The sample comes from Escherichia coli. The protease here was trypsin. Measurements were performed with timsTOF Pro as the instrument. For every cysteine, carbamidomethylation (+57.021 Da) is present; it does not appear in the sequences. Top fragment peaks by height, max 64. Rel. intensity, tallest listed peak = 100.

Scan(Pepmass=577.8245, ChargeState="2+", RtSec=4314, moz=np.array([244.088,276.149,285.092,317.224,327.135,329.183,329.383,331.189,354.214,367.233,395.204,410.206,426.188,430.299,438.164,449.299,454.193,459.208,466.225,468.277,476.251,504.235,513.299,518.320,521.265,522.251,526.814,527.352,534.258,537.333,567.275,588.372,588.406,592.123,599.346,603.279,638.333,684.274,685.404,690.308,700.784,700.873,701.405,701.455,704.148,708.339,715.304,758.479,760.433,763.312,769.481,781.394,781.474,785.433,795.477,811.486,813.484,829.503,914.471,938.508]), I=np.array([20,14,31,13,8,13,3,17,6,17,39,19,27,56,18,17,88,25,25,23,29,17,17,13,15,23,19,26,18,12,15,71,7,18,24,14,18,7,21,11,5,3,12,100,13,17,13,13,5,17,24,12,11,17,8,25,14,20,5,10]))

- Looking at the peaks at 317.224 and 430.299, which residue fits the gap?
  Peak-to-peak difference 113.075; matches leucine or isoleucine (L/I), residue mass 113.084.

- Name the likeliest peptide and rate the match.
  [-17.0265]-QVDQLASLGIK
ID confidence: confident

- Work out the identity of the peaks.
  317.224 is y3 | 430.299 is y4 | 588.372 is y6 | 701.455 is y7 | 829.503 is y8 | 454.193 is b4 | 567.275 is b5 | 513.299 is y10-H2O++ | 329.183 is int. ASLG

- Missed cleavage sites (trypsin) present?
  Count: 0.